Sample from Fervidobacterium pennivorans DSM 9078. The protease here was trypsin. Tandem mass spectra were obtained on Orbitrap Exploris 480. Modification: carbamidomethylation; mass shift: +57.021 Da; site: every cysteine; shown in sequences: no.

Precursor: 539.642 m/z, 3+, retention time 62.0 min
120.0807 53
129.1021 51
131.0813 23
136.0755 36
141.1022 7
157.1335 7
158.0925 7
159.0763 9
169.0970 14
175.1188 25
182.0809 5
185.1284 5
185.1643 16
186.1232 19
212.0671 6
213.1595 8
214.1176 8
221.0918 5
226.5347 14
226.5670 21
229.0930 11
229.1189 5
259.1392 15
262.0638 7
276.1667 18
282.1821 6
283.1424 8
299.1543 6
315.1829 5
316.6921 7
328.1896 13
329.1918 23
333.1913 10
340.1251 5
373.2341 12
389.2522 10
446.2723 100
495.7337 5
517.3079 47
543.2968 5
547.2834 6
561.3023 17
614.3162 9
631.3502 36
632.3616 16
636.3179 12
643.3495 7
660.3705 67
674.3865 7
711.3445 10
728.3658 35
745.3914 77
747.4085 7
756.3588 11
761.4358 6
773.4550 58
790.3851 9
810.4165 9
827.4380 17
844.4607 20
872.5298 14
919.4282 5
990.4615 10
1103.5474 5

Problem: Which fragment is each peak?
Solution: [(175.1188, "y1"), (276.1667, "y2"), (389.2522, "y3"), (517.3079, "y5"), (631.3502, "y6"), (745.3914, "y7"), (844.4607, "y8"), (333.1913, "b3"), (446.2723, "b4"), (561.3023, "b5"), (660.3705, "b6"), (773.4550, "b7"), (872.5298, "b8"), (158.0925, "y1-NH3"), (259.1392, "y2-NH3"), (186.1232, "y3-H2O^2+"), (728.3658, "y7-NH3"), (827.4380, "y8-NH3"), (315.1829, "b3-H2O"), (543.2968, "b5-H2O"), (643.3495, "b6-NH3"), (185.1643, "int VL-CO"), (213.1595, "int VL"), (214.1176, "int VN"), (229.0930, "int NN"), (229.1189, "int ID"), (120.0807, "immonium F")]

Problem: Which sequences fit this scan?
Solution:
#1 FGKIDVLVNNAGITR [99%]

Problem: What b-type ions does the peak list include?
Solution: b3, b4, b5, b6, b7 and b8.

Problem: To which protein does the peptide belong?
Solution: Ketoreductase domain-containing protein (Ferpe_0221, H9UA29), residues 71 to 85.

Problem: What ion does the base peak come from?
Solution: m/z 446.2723 is labelled b4, which refers to the first 4 residues (FGKI), charge 1+.